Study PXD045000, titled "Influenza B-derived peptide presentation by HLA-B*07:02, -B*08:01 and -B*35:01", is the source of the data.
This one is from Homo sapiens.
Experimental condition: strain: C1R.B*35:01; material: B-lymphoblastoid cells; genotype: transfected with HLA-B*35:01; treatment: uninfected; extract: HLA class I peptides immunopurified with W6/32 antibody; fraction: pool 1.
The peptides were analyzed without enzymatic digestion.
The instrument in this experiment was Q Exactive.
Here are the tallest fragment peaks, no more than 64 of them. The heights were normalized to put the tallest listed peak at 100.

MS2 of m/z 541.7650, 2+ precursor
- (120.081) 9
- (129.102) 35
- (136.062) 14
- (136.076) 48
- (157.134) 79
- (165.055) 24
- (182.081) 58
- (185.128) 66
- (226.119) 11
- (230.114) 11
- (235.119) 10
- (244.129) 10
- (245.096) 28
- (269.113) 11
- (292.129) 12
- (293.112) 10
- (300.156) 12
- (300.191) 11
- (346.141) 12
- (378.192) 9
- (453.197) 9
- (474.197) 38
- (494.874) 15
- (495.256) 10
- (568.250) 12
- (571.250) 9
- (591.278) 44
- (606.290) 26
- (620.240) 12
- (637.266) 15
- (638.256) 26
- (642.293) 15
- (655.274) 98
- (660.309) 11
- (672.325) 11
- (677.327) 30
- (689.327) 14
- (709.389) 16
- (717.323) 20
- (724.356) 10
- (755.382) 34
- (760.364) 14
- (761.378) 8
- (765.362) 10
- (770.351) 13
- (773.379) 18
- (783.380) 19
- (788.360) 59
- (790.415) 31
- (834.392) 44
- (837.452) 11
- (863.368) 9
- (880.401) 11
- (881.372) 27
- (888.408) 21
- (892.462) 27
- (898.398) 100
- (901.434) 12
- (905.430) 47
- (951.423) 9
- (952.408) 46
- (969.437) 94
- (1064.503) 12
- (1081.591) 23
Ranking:
1) IADKPM[+15.9949]TQY (confidence 99%)
Precursor error: +3.7 ppm
Intensity explained: 61%
Backbone bonds with an ion: 6 of 8
Source protein: Survival of motor neuron-related-splicing factor 30 (SMNDC1, O75940)
Measured neutral mass: 1081.515 Da
Order not shown by the fragments: P5-T7
Peaks accounted for:
  182.081 y1 +Y
  655.274 y5
  783.380 y6 +K
  898.398 y7 +D
  969.437 y8 +A
  185.128 b2 +IA
  300.156 b3 +D
  773.379 b7
  901.434 b8 +Q
  292.129 y2-H2O
  293.112 y2-NH3
  591.278 y5-CH4SO
  637.266 y5-H2O
  638.256 y5-NH3
  765.362 y6-H2O
  880.401 y7-H2O
  881.372 y7-NH3
  905.430 y8-CH4SO
  951.423 y8-H2O
  952.408 y8-NH3
  709.389 b7-CH4SO
  755.382 b7-H2O
  378.192 b7-H2O++
  157.134 a2
  230.114 internal TQ
  244.129 internal DK
  245.096 internal PM[+15.9949]
  346.141 internal PM[+15.9949]T
  136.076 imm(Y)